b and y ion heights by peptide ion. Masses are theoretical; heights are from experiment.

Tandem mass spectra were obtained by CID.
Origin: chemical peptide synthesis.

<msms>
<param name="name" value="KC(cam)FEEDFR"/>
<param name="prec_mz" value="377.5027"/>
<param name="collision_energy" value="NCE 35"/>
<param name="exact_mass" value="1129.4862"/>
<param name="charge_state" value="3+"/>
<mz_array>145.070 161.597 175.119 219.111 283.126 283.632 289.133 322.187 347.647 405.160 421.688 436.201 437.214 478.695 565.244 566.257 694.286 695.299 809.313</mz_array>
<intensity_array>1 6 149 172 512 512 66 290 700 327 54 212 999 25 325 464 66 18 6</intensity_array>
<ion>"b2^2" "y2^2" "y1" "y3^2" "b4^2" "y4^2" "b2" "y2" "b5^2" "b6^2" "y6^2" "b3" "y3" "b7^2" "b4" "y4" "b5" "y5" "b6"</ion>
</msms>

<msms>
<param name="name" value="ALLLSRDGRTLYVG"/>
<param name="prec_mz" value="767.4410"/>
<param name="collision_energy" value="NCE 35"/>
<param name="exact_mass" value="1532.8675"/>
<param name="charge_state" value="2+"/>
<mz_array>298.213 338.171 383.216 385.232 411.297 451.255 491.793 498.329 518.780 542.317 552.303 562.296 598.859 618.838 654.430 675.380 680.391 708.404 729.925 769.457 826.478 880.452 982.579 1036.553 1083.627 1123.585 1196.711 1236.670 1359.774 1458.843</mz_array>
<intensity_array>152 31 71 59 76 38 132 112 43 82 40 75 233 74 715 673 777 209 999 43 64 333 27 59 3 29 13 9 25 7</intensity_array>
<ion>"b3" "y3" "y7^2" "b7^2" "b4" "y4" "b9^2" "b5" "y9^2" "b10^2" "y5" "y10^2" "b11^2" "y11^2" "b6" "y12^2" "b12^2" "y6" "b13^2" "b7" "b8" "y8" "b9" "y9" "b10" "y10" "b11" "y11" "b12" "b13"</ion>
</msms>

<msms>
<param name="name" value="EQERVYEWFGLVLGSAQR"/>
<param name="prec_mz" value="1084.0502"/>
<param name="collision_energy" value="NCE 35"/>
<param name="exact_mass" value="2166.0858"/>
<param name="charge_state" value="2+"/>
<mz_array>303.178 374.215 387.151 461.247 518.268 524.301 543.252 617.341 631.352 634.291 642.321 662.801 681.862 719.344 730.421 763.394 768.878 805.384 825.420 843.505 890.978 897.446 900.526 934.427 955.500 1047.595 1120.506 1233.674 1267.574 1324.596 1362.716 1437.680 1525.780 1536.748 1624.848 1649.832 1706.854 1780.949 1793.886 1864.923 1909.992 1992.981</mz_array>
<intensity_array>1 29 4 36 113 8 71 5 154 11 34 20 8 9 105 11 16 103 20 62 999 9 294 488 117 286 57 799 89 49 171 103 235 111 174 71 43 6 27 28 1 70</intensity_array>
<ion>"y2" "y3" "b3" "y4" "y5" "y10^2" "b4" "y11^2" "y6" "b9^2" "b5" "b10^2" "y12^2" "b11^2" "y7" "y13^2" "b12^2" "b6" "b13^2" "y8" "y15^2" "b15^2" "y9" "b7" "y16^2" "y10" "b8" "y11" "b9" "b10" "y12" "b11" "y13" "b12" "y14" "b13" "b14" "y15" "b15" "b16" "y16" "b17"</ion>
</msms>

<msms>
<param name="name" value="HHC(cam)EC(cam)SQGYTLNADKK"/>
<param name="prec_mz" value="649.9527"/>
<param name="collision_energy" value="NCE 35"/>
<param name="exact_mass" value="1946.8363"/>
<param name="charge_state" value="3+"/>
<mz_array>218.082 231.140 275.125 275.208 282.603 288.161 344.703 362.618 390.235 395.227 406.134 435.156 461.272 470.163 476.759 498.674 505.269 564.198 569.299 575.315 580.206 612.815 630.730 687.272 688.399 692.830 724.229 744.293 757.351 779.812 789.446 811.261 837.325 837.367 901.373 905.896 939.320 952.510 996.341 1009.531 1137.590 1159.404 1224.622 1260.452 1373.536 1384.653 1513.695 1558.616 1673.643 1673.726</mz_array>
<intensity_array>7 2 284 284 21 6 19 78 26 35 80 33 105 95 57 184 83 91 50 177 165 26 150 50 144 50 59 54 61 69 312 48 999 999 58 294 75 107 86 242 7 59 12 8 13 5 2 1 1 1</intensity_array>
<ion>"b3^2" "y4^2" "b2" "y2" "b4^2" "y5^2" "y6^2" "b5^2" "y3" "y7^2" "b6^2" "b3" "y4" "b7^2" "y8^2" "b8^2" "y9^2" "b4" "y10^2" "y5" "b9^2" "y11^2" "b10^2" "b11^2" "y6" "y12^2" "b5" "b12^2" "y13^2" "b13^2" "y7" "b6" "b14^2" "y14^2" "b15^2" "y15^2" "b7" "y8" "b8" "y9" "y10" "b9" "y11" "b10" "b11" "y12" "y13" "b13" "b14" "y14"</ion>
</msms>

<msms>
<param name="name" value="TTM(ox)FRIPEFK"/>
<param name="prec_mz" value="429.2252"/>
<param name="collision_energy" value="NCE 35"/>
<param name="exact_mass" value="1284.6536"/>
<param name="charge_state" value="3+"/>
<mz_array>147.113 203.103 260.642 294.181 317.184 327.157 350.138 383.699 423.224 432.226 468.769 496.747 497.206 520.277 542.286 570.281 592.810 633.361 653.308 766.392 992.487</mz_array>
<intensity_array>7 60 21 217 2 24 5 54 999 3 121 183 183 79 701 18 248 7 16 18 1</intensity_array>
<ion>"y1" "b2" "y4^2" "y2" "y5^2" "b5^2" "b3" "b6^2" "y3" "b7^2" "y7^2" "b8^2" "b4" "y4" "y8^2" "b9^2" "y9^2" "y5" "b5" "b6" "b8"</ion>
</msms>

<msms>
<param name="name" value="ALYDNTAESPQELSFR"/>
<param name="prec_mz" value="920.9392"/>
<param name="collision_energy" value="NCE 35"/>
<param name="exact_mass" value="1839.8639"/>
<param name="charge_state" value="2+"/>
<mz_array>348.192 522.303 546.770 582.288 689.833 747.347 749.346 779.405 828.879 876.457 878.389 885.421 963.489 965.421 1062.474 1092.532 1163.569 1190.532 1264.617 1319.575 1378.660 1432.659 1493.687 1519.691 1656.750 1666.760</mz_array>
<intensity_array>10 133 7 6 7 19 56 24 80 729 178 7 999 183 6 526 401 29 135 71 82 164 60 40 8 20</intensity_array>
<ion>"b3" "y4" "y9^2" "y10^2" "y12^2" "y13^2" "b7" "y6" "y14^2" "y7" "b8" "y15^2" "y8" "b9" "b10" "y9" "y10" "b11" "y11" "b12" "y12" "b13" "y13" "b14" "y14" "b15"</ion>
</msms>

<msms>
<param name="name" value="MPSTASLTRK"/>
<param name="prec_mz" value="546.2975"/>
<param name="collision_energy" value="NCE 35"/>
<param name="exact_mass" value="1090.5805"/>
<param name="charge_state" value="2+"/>
<mz_array>229.101 302.692 303.214 316.133 338.211 388.735 404.262 417.180 432.251 473.245 480.777 488.217 517.346 575.249 604.378 675.415 688.333 776.462 789.381 863.495 945.482 960.547</mz_array>
<intensity_array>72 20 30 66 19 27 93 111 308 183 999 110 189 40 299 228 26 196 11 300 191 196</intensity_array>
<ion>"b2" "y5^2" "y2" "b3" "y6^2" "y7^2" "y3" "b4" "y8^2" "b9^2" "y9^2" "b5" "y4" "b6" "y5" "y6" "b7" "y7" "b8" "y8" "b9" "y9"</ion>
</msms>